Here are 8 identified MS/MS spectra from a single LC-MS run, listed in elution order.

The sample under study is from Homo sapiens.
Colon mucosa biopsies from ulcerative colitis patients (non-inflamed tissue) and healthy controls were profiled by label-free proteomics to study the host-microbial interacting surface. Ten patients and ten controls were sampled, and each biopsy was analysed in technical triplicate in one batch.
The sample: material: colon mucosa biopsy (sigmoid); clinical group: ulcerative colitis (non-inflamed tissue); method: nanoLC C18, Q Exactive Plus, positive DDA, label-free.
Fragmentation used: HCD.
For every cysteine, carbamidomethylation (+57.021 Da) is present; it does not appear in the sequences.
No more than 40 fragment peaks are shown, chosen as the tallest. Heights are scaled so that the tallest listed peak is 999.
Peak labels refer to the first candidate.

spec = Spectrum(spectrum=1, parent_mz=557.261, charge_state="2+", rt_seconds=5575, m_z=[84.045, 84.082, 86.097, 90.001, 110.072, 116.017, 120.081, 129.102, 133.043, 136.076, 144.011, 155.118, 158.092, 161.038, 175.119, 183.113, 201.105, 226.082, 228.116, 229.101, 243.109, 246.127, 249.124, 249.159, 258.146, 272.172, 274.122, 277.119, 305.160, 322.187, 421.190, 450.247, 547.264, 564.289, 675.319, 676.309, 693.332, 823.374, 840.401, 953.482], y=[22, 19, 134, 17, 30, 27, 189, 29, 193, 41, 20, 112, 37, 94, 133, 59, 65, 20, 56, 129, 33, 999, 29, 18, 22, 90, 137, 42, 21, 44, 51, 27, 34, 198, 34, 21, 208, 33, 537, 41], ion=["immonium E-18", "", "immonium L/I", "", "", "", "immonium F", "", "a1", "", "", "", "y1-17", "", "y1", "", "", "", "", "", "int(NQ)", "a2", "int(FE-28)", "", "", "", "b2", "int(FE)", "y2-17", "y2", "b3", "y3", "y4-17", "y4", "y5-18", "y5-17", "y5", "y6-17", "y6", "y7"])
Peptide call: CLFENQFR
Reliability: 99%
Monoisotopic mass: 1112.5073 Da | Matched intensity: 79% | From protein: Eosinophil peroxidase (EPX, P11678)

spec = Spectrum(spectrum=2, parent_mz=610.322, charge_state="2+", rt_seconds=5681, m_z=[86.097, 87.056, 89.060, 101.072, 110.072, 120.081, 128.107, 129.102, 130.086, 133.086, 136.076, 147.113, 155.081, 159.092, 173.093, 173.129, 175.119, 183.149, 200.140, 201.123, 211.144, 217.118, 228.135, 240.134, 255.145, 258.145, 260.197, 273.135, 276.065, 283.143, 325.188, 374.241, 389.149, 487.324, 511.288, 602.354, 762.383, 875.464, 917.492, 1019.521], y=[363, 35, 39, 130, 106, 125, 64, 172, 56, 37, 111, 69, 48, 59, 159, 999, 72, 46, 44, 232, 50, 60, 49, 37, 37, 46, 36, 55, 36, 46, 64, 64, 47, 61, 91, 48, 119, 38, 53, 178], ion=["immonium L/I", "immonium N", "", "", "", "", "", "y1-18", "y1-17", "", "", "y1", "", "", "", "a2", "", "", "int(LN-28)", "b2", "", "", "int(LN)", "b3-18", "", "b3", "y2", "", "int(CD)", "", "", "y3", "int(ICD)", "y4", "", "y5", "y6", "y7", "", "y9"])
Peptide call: TVGSICDLNLK
Reliability: 99%
Monoisotopic mass: 1218.6278 Da | Matched intensity: 65% | From protein: Filamin-B (FLNB, O75369)

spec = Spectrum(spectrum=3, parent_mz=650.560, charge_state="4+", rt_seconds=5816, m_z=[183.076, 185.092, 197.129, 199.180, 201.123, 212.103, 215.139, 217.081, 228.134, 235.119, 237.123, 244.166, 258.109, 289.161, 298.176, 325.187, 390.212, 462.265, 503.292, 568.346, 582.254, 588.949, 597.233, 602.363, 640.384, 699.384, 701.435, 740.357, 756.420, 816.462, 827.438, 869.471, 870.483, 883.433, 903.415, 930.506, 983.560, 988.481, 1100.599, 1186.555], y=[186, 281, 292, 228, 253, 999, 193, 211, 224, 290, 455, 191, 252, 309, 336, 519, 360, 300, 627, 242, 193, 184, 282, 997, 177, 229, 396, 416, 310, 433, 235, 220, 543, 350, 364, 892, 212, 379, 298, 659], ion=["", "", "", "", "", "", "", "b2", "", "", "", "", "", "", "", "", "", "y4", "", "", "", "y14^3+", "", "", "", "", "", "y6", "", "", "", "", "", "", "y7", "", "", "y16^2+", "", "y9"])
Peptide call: TDPVPNPNPHESKPWYYDSLSR
Reliability: 90%
Monoisotopic mass: 2598.2139 Da | Matched intensity: 17% | From protein: 1-phosphatidylinositol 4,5-bisphosphate phosphodiesterase gamma-2 (PLCG2, P16885)

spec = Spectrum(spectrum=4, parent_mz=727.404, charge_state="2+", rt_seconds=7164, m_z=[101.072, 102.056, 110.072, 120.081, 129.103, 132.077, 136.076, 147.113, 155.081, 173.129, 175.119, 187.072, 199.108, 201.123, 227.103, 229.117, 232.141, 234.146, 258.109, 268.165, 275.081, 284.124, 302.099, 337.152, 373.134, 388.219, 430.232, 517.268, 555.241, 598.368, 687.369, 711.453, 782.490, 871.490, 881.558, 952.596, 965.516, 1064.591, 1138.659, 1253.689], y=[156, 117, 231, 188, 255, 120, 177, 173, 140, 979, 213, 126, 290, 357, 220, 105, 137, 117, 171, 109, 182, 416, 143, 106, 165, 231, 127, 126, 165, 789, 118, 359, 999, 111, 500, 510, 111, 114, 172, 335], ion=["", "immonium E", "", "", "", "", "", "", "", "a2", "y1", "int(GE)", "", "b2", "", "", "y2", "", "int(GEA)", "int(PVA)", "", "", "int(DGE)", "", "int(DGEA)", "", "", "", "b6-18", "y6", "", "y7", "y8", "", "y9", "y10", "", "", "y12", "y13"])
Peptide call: TVDGEAVALPVAVGR
Reliability: 99%
Monoisotopic mass: 1452.7936 Da | Matched intensity: 62% | From protein: IgGFc-binding protein (FCGBP, Q9Y6R7)

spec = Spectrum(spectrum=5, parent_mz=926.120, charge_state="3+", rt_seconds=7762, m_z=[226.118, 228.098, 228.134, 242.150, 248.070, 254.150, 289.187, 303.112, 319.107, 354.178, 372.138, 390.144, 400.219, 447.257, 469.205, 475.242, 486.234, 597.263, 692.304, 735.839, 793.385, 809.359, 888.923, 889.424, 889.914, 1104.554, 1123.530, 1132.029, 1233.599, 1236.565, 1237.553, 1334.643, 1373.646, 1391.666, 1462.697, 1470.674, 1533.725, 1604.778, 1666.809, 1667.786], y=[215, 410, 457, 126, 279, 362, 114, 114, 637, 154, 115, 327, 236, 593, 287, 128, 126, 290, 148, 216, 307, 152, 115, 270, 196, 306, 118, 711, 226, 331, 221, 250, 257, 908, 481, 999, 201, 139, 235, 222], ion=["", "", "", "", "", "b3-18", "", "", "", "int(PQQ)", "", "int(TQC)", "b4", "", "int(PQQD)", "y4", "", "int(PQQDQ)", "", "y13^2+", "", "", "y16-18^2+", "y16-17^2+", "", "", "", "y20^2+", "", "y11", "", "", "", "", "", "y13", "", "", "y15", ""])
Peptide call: ATVQLPQQDQPVPHGTQCLAMGWGR isolated at M+1
Reliability: 90%
Monoisotopic mass: 2774.3381 Da | Matched intensity: 39% | From protein: Myeloblastin (PRTN3, P24158)

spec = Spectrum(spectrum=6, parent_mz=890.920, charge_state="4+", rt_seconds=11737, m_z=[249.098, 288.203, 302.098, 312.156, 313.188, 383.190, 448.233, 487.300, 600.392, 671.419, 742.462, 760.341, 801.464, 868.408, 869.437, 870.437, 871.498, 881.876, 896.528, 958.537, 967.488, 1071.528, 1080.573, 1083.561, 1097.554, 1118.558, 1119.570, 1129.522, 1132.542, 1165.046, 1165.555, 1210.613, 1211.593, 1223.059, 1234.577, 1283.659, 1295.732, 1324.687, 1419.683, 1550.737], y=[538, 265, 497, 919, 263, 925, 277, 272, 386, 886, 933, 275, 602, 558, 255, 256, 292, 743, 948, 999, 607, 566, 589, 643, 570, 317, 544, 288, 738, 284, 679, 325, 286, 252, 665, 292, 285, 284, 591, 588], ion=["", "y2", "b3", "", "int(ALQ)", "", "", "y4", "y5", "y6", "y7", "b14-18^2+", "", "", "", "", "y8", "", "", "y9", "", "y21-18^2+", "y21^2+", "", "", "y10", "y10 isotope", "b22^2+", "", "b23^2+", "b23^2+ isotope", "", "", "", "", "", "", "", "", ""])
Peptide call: ADDVDLEQVANETHGHVGADLAALCSEAALQAIR isolated at M+1
Reliability: 85%
Monoisotopic mass: 3558.7009 Da | Matched intensity: 41% | From protein: Transitional endoplasmic reticulum ATPase (VCP, P55072)

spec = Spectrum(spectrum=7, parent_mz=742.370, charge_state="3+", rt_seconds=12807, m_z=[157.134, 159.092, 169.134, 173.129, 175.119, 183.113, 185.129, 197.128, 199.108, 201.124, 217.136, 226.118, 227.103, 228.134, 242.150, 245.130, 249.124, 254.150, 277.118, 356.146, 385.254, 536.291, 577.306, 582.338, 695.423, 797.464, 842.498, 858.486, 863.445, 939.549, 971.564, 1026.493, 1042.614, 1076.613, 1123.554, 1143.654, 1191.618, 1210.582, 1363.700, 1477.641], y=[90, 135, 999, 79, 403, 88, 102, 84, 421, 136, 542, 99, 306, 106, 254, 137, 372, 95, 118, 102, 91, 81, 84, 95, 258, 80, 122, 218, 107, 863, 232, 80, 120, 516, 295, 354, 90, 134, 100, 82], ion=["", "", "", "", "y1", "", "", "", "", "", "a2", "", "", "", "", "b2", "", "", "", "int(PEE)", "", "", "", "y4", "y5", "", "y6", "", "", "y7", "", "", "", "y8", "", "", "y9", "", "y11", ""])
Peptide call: LMPEENFTADHPFLFFIR isolated at M+1
Reliability: 90%
Monoisotopic mass: 2223.0823 Da | Matched intensity: 37% | From protein: Leukocyte elastase inhibitor (SERPINB1, P30740)

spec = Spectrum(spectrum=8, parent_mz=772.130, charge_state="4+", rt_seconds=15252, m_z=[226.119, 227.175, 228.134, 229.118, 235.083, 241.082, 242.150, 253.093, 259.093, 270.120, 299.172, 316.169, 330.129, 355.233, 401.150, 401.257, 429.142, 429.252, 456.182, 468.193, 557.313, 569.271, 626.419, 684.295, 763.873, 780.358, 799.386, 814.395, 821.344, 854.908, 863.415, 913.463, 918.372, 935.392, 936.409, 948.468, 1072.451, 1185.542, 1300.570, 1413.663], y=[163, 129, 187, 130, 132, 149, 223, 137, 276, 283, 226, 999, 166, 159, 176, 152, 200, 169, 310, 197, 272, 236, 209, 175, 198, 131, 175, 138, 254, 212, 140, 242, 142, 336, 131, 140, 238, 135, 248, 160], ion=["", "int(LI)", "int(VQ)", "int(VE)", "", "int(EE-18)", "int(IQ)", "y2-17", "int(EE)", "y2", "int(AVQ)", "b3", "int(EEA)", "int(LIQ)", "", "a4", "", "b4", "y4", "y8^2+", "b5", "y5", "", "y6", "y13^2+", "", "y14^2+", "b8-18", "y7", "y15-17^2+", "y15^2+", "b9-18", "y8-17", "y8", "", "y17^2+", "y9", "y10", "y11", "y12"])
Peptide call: MALIQMGSVEEAVQALIDLHNHDLGENH isolated at M+1
Reliability: 90%
Monoisotopic mass: 3083.4805 Da | Matched intensity: 87% | From protein: Polypyrimidine tract-binding protein 1 (PTBP1, P26599)